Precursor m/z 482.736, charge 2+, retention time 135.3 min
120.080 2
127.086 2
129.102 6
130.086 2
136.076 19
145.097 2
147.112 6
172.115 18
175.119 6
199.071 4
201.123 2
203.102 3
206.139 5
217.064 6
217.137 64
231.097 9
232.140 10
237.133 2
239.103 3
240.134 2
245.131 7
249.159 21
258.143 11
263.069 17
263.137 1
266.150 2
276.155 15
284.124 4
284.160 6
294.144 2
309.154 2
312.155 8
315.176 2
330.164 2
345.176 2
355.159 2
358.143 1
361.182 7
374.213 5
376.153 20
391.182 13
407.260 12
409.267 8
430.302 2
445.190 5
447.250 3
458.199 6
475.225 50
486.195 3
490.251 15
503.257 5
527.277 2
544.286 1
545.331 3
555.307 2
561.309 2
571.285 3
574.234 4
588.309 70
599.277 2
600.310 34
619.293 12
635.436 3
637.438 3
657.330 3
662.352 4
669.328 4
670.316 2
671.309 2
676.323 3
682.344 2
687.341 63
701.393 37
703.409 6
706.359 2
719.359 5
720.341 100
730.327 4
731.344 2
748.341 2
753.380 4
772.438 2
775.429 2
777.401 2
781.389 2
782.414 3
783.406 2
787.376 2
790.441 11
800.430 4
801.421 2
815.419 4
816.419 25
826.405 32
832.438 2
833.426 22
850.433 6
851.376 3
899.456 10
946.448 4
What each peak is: y1 +K at 147.112, y2 +E at 276.155, y3 +D at 391.182, y4 +V at 490.251, y5 +E at 619.293, y6 +T at 720.341, y7 +I at 833.426, b2 +MI at 245.131, b4 +TE at 475.225, y1-H2O at 129.102, y1-NH3 at 130.086, y2-H2O at 258.143, y7-H2O at 815.419, b6-H2O at 671.309, a2 at 217.137, internal TEV-H2O at 312.155, internal TEV at 330.164, internal TEVD at 445.190
Best hit: MITEVDEK (99%)
Modifications: none
Elemental formula: C40H69N9O16S
Calculated monoisotopic mass: 963.4583 Da
Share of listed intensity explained: 36%
Organism: Schaalia odontolytica
Neutral mass: 963.457 Da
Termini: one end was not made by the enzyme

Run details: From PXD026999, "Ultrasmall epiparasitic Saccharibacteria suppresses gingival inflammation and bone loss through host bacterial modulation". The biological material was derived from Schaalia odontolytica. The sample: material: cell wall; medium: brain heart infusion (BHI) broth; time: 24 h growth; extract: mutanolysin-released cell wall proteins. Enzyme used for proteolysis: trypsin. Run on Orbitrap Fusion.